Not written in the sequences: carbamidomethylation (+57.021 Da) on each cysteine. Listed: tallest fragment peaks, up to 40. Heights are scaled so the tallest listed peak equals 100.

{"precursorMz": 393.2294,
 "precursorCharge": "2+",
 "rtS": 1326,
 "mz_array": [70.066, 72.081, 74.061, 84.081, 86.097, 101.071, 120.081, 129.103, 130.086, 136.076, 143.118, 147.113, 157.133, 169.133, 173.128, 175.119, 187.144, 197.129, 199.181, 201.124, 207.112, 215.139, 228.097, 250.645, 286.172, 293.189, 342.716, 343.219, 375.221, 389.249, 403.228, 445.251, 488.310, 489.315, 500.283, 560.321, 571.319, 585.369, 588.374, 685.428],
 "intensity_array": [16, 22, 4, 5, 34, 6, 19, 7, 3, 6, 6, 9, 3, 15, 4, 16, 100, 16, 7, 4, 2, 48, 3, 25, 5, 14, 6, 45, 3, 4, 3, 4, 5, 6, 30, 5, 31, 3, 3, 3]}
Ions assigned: y(1) +R = 175.12, y(3) +LD = 403.23, y(4) +P = 500.28, y(4)^2 = 250.65, y(5) +A = 571.32, b(2) +TL = 215.14, b(2)-H2O = 197.13, a(1) = 74.06, a(2) = 187.14, immonium P = 70.07, immonium L/I = 86.10
Putative IDs: {"TLAPLDR": "75%", "TIAPLDR": "20%"}
These differ only by I and L, which have the same mass.
Observed mass: 784.444 Da

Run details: The sample was sourced from Psylliodes chrysocephalus. Recorded for this sample: material: whole body, adult females (pool of 4). Digested with trypsin. Instrument: Q Exactive; fragmentation: HCD.